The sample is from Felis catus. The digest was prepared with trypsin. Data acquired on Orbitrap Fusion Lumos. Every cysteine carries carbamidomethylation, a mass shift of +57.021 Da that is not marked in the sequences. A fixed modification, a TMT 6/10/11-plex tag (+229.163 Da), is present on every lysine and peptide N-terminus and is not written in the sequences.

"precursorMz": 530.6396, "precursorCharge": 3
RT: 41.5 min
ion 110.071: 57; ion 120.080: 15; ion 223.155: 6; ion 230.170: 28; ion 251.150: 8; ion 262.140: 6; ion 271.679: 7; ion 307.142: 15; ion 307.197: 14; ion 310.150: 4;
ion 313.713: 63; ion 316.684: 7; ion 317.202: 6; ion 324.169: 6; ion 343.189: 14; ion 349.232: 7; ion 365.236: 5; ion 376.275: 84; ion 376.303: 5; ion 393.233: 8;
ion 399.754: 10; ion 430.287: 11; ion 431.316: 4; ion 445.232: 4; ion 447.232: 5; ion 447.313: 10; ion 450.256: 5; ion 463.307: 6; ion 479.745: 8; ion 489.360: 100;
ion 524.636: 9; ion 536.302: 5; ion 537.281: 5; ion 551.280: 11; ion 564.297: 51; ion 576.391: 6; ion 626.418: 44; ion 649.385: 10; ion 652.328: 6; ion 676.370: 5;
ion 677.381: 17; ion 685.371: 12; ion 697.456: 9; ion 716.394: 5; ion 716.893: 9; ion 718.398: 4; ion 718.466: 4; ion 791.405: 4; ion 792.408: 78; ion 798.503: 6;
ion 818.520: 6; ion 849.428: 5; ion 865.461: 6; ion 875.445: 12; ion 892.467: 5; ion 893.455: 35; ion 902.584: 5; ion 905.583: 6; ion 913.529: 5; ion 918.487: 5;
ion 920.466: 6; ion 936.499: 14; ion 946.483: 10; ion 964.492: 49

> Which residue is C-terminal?
K, lysine.

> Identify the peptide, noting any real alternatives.
1. YGNIDTAHLK, high, 99%

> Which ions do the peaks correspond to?
  110.071 imm H
  223.155 int(HL-28)
  230.170 intact tag
  251.150 int(HL)
  310.150 int(TAH)
  313.713 y3^2
  349.232 y4^2
  365.236 a1
  376.275 y1
  393.233 b1
  399.754 y5^2
  450.256 b2
  489.360 y2
  524.636 precursor-18^3
  536.302 a3
  551.280 b8^2
  564.297 b3
  626.418 y3
  649.385 a4
  677.381 b4
  697.456 y4
  792.408 b5
  798.503 y5
  865.461 a6
  875.445 b6-18
  893.455 b6
  913.529 y6
  936.499 a7
  946.483 b7-18
  964.492 b7

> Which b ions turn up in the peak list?
b1, b2, b3, b4, b5, b6, b7 and b8.

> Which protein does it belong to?
Glycine cleavage system P protein (GLDC, A0ABI7X759), residues 672 to 681.

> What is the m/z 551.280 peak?
m/z 551.280 = b8^2; the first 8 residues (YGNIDTAH), charge 2+.